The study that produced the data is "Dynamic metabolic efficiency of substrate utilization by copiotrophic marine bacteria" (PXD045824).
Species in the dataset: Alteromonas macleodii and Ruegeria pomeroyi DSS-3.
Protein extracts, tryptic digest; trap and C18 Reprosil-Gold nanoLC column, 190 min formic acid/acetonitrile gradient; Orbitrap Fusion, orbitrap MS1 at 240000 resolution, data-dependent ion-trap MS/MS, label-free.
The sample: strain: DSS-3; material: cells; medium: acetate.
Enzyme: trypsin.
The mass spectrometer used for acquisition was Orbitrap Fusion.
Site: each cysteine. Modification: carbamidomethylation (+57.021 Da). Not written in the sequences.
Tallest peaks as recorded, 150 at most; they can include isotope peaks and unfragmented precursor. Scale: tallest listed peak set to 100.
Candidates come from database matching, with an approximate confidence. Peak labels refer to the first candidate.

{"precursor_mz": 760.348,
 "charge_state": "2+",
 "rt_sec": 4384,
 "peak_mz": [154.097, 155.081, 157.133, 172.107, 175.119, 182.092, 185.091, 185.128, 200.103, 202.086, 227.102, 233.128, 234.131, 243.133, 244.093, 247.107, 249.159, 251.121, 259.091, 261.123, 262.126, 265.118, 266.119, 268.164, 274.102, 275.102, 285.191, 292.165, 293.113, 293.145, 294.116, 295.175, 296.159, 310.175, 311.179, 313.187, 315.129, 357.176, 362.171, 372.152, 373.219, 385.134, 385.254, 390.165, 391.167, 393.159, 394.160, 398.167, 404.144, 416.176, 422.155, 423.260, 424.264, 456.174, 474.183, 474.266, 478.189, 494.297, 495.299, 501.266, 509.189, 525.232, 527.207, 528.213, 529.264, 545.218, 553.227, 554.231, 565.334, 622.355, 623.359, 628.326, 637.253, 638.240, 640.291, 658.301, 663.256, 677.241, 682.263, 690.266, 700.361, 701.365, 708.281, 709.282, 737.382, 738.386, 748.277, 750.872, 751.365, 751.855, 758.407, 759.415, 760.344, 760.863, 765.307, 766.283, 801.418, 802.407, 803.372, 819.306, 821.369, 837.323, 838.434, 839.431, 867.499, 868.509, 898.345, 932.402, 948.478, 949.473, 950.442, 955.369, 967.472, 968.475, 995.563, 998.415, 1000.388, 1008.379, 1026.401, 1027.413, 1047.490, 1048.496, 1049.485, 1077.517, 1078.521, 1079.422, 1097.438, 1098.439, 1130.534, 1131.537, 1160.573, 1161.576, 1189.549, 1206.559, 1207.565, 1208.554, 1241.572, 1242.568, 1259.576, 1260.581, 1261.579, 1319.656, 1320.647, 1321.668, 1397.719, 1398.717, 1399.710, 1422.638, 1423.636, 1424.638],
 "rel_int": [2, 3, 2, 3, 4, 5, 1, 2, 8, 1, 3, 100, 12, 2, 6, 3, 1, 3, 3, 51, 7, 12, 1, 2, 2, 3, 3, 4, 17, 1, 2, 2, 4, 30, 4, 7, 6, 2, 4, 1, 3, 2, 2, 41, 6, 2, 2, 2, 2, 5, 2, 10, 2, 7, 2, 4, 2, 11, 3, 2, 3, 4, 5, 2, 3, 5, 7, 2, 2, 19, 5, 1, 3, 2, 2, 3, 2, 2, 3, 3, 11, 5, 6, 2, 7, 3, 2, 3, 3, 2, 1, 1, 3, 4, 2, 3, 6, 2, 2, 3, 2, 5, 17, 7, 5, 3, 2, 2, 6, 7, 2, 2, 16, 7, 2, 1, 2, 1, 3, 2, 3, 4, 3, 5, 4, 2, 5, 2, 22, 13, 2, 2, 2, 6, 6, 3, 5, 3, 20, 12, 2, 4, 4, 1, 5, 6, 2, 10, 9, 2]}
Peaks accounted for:
157.133 → internal AI-28
185.128 → internal AI
233.128 → a2
234.131 → a2+i
244.093 → internal DGA
261.123 → b2
262.126 → b2+i
265.118 → internal YE-28
266.119 → internal YE-28+i
274.102 → internal TDG
275.102 → internal YE-18
292.165 → y2-18
293.113 → internal YE
293.145 → y2-17
294.116 → internal YE+i
310.175 → y2
311.179 → y2+i
315.129 → internal DGAA
362.171 → a3
372.152 → b3-18
390.165 → b3
391.167 → b3+i
394.160 → internal YET
404.144 → internal EYE-18
422.155 → internal EYE
423.260 → y3
424.264 → y3+i
456.174 → internal YEY
494.297 → y4
495.299 → y4+i
509.189 → internal YETD
525.232 → a4
553.227 → b4
554.231 → b4+i
565.334 → y5
622.355 → y6
623.359 → y6+i
737.382 → y7
738.386 → y7+i
760.344 → prec^2
765.307 → b6-18
838.434 → y8
839.431 → y8+i
898.345 → b7
950.442 → y9-17
955.369 → b8
967.472 → y9
968.475 → y9+i
1026.401 → b9
1027.413 → b9+i
1079.422 → b10-18
1097.438 → b10
1098.439 → b10+i
1130.534 → y10
1131.537 → y10+i
1241.572 → y11-18
1242.568 → y11-18+i
1259.576 → y11
1260.581 → y11+i
1261.579 → y11+2i
1422.638 → y12
1423.636 → y12+i
1424.638 → y12+2i
Best hit: PYEYETDGAAIYK
P(correct): 0.99
Elemental formula: C70H98N14O24
Calculated mass: 1518.6878 Da
Intensity explained: 68%
Bond coverage: 11 of 12
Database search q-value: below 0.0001
Observed mass: 1518.681 Da
Apparently also in the isolation window: QAIEEFTPETPTR (2+), giving y1 175.119, b2 200.103, b3 313.187, y3 373.219, y4 474.266, y6 700.361, y8 948.478, y9 1077.517, y10 1206.559